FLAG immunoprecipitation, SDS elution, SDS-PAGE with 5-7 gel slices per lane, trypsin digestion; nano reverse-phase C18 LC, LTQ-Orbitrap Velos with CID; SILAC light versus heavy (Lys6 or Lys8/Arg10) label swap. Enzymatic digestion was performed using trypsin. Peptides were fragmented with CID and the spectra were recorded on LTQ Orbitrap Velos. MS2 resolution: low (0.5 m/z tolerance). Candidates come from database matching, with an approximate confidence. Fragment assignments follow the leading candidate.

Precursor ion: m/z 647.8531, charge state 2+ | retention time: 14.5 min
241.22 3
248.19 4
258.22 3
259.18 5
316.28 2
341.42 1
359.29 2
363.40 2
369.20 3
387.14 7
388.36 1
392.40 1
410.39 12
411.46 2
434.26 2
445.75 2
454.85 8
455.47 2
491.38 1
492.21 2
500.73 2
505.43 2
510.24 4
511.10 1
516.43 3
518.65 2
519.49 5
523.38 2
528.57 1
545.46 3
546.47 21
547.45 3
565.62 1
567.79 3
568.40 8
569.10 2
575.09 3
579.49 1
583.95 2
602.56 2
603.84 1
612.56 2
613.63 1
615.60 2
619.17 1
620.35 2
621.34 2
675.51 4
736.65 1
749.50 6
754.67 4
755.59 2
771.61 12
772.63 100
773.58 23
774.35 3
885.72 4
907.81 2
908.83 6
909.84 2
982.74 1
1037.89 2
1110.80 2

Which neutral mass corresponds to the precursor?
Neutral mass = 2 × (m/z − 1.00728) = 1293.692 Da.

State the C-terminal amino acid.
Arginine, R.

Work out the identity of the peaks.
{"241.22": "b3-NH3", "258.22": "b3", "359.29": "a4", "369.20": "b4-H2O", "410.39": "y3", "411.46": "y3 13C", "454.85": "y7(2+)", "519.49": "y8(2+)", "546.47": "y4", "547.45": "y4 13C", "612.56": "y10(2+)", "675.51": "y5", "749.50": "b7", "754.67": "y6-H2O", "772.63": "y6", "773.58": "y6 13C", "885.72": "b8", "908.83": "y7", "909.84": "y7 13C", "1110.80": "b10"}

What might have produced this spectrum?
AGEEK[+8.0142]PEK[+8.0142]PQR[+10.0083] - 99%

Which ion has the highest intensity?
m/z 772.63 is y6: the last 6 residues (PEKPQR), charge 1+.